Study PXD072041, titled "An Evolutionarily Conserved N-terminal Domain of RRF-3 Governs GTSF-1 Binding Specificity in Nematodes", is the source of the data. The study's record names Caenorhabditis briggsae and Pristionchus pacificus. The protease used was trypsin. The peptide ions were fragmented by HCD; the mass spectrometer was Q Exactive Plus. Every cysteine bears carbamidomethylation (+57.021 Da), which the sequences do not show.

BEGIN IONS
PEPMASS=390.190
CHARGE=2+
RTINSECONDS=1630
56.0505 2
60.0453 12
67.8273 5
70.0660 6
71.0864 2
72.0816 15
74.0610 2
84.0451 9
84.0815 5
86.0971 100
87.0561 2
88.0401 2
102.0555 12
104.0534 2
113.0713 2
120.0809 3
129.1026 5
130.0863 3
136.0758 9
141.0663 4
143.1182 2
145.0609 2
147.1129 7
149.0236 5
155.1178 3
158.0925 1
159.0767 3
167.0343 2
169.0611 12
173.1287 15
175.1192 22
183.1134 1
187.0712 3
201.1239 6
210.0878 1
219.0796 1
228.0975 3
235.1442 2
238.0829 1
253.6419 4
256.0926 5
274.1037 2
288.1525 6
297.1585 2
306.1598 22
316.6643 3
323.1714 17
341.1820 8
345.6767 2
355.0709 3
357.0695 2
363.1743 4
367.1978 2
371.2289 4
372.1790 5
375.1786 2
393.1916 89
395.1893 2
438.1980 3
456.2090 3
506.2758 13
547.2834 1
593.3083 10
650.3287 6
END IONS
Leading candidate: EGSLSMR
Probability correct: 99%
Competing matches: nothing close
Modified residues: none
Elemental formula: C30H54N10O12S
Calculated mass: 778.3643 Da
Share of listed intensity explained: 72%
Bonds covered: 6 of 6
From protein: Uncharacterized protein (WBGene00104946, A0A8R1YFW3)
Taxon: Pristionchus pacificus
Measured neutral mass: 778.365 Da
Order not shown by the fragments: none
Annotation:
* 86.0971 = immonium L/I
* 393.1916 = y3
* 175.1192 = y1
* 306.1598 = y2
* 173.1287 = int SL-CO
* 506.2758 = y4
* 60.0453 = immonium S
* 102.0555 = a1
* 169.0611 = b2-H2O
* 593.3083 = y5
* 84.0451 = immonium E-H2O
* 201.1239 = int SL
* 288.1525 = y5-H2O++
* 650.3287 = y6
* 256.0926 = b3-H2O
* 253.6419 = y4++
* 187.0712 = b2
* 159.0767 = a2
* 456.2090 = b5-H2O
* 316.6643 = y6-H2O++
* 104.0534 = immonium M
* 375.1786 = y3-H2O
* 297.1585 = y5++
* 145.0609 = int GS
* 274.1037 = b3
* 183.1134 = int SL-H2O
* 158.0925 = y1-NH3
* 219.0796 = int SM